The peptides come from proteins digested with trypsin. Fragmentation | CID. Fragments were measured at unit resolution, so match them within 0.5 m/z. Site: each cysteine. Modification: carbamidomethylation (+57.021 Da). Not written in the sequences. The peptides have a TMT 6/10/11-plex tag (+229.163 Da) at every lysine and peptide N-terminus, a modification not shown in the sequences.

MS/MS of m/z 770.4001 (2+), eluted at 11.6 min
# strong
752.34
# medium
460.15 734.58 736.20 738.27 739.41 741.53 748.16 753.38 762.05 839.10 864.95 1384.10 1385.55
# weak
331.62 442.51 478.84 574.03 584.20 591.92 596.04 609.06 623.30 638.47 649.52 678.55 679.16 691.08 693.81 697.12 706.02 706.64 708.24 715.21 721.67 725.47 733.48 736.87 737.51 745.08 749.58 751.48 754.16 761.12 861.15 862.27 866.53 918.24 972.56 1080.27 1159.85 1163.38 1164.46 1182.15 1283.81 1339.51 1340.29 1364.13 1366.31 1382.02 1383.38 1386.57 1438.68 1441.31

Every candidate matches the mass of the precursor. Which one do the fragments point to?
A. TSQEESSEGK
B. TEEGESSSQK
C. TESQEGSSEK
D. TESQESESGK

Choose C, TESQEGSSEK.

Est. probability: 99%
Peak labels:
m/z 762.05: parent-NH3++
m/z 736.20: y(5)
m/z 460.15: b(2)
m/z 761.12: parent-H2O++
m/z 1080.27: y(8)
m/z 591.92: y(3)
m/z 1164.46: b(9)
m/z 679.16: y(4)
m/z 861.15: b(6)